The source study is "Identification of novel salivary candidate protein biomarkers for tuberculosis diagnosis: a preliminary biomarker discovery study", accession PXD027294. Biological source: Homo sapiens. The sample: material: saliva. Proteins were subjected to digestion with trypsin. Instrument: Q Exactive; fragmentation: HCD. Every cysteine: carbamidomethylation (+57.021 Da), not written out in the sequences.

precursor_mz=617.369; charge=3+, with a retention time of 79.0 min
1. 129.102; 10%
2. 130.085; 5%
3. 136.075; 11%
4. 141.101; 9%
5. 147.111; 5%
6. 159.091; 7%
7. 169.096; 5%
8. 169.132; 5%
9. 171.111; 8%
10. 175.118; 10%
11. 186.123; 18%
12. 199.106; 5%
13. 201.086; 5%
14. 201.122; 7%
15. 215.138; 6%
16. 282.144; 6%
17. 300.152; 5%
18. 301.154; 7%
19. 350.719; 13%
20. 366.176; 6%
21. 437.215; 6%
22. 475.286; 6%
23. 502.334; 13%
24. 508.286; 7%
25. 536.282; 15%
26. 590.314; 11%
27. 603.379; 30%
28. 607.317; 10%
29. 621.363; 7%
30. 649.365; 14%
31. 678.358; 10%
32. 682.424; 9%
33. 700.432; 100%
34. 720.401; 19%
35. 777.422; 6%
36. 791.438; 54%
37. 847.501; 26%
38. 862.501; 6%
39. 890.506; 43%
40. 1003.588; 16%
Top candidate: LAVDHLAAVLFPTTLIR
How sure: near certain, 99%
Formula: C87H144N22O22 | Intensity explained: 73% | Precursor neutral mass: 1849.085 Da | Termini: one end was not made by the enzyme
Fragment assignments:
  171.11 int(AV)
  175.12 y1
  199.11 int(PT)
  215.14 int(TL)
  282.14 int(PTT-H2O)
  300.15 int(PTT)
  350.72 y6^2
  366.18 int(DHL)
  437.22 int(DHLA)
  502.33 y4
  508.29 a5
  536.28 b5
  603.38 y5
  649.37 b6
  682.42 y6-H2O
  700.43 y6
  720.40 b7
  791.44 b8
  847.50 y7
  890.51 b9
  1003.59 b10